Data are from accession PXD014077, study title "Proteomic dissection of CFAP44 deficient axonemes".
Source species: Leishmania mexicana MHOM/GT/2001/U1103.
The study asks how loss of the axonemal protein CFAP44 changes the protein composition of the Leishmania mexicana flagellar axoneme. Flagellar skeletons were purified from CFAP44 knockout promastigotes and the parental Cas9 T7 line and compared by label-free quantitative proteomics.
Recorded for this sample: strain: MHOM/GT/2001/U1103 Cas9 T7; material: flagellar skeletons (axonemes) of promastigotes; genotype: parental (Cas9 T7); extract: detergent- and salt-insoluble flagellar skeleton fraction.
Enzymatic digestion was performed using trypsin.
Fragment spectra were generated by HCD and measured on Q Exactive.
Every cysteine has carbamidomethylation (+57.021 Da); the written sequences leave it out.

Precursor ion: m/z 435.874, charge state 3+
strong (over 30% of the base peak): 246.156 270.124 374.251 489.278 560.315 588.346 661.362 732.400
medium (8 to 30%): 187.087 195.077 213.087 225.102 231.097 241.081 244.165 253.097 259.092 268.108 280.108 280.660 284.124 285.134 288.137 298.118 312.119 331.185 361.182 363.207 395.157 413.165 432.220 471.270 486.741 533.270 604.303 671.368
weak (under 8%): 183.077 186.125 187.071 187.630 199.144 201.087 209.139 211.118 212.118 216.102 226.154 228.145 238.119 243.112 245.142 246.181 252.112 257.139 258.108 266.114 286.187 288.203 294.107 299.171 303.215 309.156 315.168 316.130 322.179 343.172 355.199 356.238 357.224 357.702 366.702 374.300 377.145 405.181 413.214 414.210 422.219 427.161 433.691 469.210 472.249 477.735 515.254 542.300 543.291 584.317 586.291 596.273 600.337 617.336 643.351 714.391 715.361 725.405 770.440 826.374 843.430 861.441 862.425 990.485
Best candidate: EWEEATADARK
ID confidence: 0.99
Runners-up: none close
Modified residues: none
Elemental formula: C55H84N16O21
Intensity explained: 50%
Interpreted peaks:
y(2): 303.215
y(3): 374.251
y(3)^2: 187.630
y(4): 489.278
y(4)^2: 245.142
y(5): 560.315
y(5)^2: 280.660
y(6): 661.362
y(6)^2: 331.185
y(7): 732.400
y(7)^2: 366.702
y(8): 861.441
y(9): 990.485
b(2): 316.130
y(2)-NH3: 286.187
y(3)-H2O: 356.238
y(3)-NH3: 357.224
y(4)-H2O: 471.270
y(4)-NH3: 472.249
y(5)-H2O: 542.300
y(5)-NH3: 543.291
y(6)-H2O: 643.351
y(6)-H2O^2: 322.179
y(7)-H2O: 714.391
y(7)-H2O^2: 357.702
y(8)-H2O: 843.430
y(8)-H2O^2: 422.219
y(9)-H2O^2: 486.741
b(2)-H2O: 298.118
b(3)-H2O: 427.161
a(2): 288.137
int(EA-H2O): 183.077
int(AD): 187.071
int(EA): 201.087
int(AR): 228.145
int(EE-CO): 231.097
int(EE-H2O): 241.081
int(ADA): 258.108
int(EE): 259.092
int(DAR): 343.172
int(ADAR): 414.210